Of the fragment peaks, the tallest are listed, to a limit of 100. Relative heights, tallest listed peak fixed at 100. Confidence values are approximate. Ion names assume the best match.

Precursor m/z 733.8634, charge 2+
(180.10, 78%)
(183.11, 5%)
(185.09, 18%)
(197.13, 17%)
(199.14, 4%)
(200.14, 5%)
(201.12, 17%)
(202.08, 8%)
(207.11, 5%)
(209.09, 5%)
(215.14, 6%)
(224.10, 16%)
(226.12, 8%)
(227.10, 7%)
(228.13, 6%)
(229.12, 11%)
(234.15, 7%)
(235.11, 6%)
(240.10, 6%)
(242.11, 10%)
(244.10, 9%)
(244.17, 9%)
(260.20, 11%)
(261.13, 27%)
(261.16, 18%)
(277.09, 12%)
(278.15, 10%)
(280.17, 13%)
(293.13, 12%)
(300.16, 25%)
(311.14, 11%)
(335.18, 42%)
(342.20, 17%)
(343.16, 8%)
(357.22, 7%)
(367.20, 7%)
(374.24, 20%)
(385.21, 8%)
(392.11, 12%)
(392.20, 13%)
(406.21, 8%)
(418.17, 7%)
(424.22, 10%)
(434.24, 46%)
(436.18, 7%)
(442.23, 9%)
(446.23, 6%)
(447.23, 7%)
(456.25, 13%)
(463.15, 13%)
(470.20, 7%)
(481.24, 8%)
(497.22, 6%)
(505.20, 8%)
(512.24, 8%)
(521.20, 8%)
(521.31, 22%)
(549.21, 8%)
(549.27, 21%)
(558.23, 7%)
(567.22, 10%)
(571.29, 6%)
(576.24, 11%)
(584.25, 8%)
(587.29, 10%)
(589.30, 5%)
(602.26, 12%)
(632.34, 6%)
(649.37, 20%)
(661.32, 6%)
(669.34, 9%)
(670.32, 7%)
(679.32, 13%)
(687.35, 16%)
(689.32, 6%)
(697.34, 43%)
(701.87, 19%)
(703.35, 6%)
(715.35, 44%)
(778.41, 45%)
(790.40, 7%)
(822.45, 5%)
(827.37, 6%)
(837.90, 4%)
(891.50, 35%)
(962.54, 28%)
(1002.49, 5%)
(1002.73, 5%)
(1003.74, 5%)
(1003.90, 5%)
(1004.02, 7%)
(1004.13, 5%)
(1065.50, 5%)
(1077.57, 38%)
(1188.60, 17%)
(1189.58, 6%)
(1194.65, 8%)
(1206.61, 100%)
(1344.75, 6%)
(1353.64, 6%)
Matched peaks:
- 1206.61: y10
- 778.41: y6
- 1077.57: y9
- 891.50: y7
- 962.54: y8
- 261.13: b2
- 300.16: int(DAI)
- 521.31: y4
- 649.37: y5
- 374.24: y3
- 701.87: precursor-CH4SO++
- 197.13: b2-CH4SO
- 1188.60: y10-H2O
- 463.15: int(M[+15.9949]EDA)
- 392.11: int(M[+15.9949]ED)
- 260.20: y2
- 576.24: b5
- 442.23: int(AIEQ)
- 505.20: b4
- 512.24: b5-CH4SO
- 357.22: y3-NH3
- 558.23: b5-H2O
- 632.34: y5-NH3
- 661.32: a6
- 689.32: b6
- 1353.64: y11
- 1189.58: y10-NH3
Candidate peptides: {"LM[+15.9949]EDAIEQFNLK": "very strong"}
Chemical formula: C64H103N15O22S; Theoretical neutral mass: 1465.7123 Da; Share of listed intensity explained: 39%; Backbone bonds with an ion: 10 of 11; Protein's organism: Saccharomyces cerevisiae; Measured neutral mass: 1465.712 Da; Stretches of unproven order: L11-K12

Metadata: The sample was prepared from Saccharomyces cerevisiae. The sample: material: affinity pull-down eluate. Proteolytic enzyme: trypsin. Measurements were performed with Orbitrap Fusion Lumos as the instrument. Processing: isotope clusters collapsed and converted to charge 1; other peaks left as measured.